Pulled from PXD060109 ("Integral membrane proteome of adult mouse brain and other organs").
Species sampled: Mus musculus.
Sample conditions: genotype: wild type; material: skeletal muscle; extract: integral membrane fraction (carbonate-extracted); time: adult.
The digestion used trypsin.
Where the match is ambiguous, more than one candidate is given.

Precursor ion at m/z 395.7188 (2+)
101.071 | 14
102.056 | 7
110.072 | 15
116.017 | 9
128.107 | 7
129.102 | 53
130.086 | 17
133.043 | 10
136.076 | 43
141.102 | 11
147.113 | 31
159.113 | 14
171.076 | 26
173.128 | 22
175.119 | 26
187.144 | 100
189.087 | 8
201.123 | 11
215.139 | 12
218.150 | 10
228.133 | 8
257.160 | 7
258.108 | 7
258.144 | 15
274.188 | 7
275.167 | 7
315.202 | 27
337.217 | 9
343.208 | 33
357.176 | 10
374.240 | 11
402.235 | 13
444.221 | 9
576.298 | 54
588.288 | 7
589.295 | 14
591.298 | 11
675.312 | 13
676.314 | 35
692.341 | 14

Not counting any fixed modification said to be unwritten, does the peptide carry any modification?
Nope.

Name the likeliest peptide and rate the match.
- TLSDVQK, 95%

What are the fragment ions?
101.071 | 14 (Imm-Q)
102.056 | 7 (?)
110.072 | 15 (?)
116.017 | 9 (?)
128.107 | 7 (?)
129.102 | 53 (y1-18)
130.086 | 17 (y1-17)
133.043 | 10 (?)
136.076 | 43 (?)
141.102 | 11 (?)
147.113 | 31 (y1)
159.113 | 14 (?)
171.076 | 26 (?)
173.128 | 22 (?)
175.119 | 26 (?)
187.144 | 100 (a2)
189.087 | 8 (?)
201.123 | 11 (?)
215.139 | 12 (b2)
218.150 | 10 (?)
228.133 | 8 (?)
257.160 | 7 (y2-18)
258.108 | 7 (?)
258.144 | 15 (y2-17)
274.188 | 7 (?)
275.167 | 7 (?)
315.202 | 27 (?)
337.217 | 9 (?)
343.208 | 33 (?)
357.176 | 10 (?)
374.240 | 11 (y3)
402.235 | 13 (?)
444.221 | 9 (?)
576.298 | 54 (y5)
588.288 | 7 (?)
589.295 | 14 (?)
591.298 | 11 (?)
675.312 | 13 (?)
676.314 | 35 (?)
692.341 | 14 (?)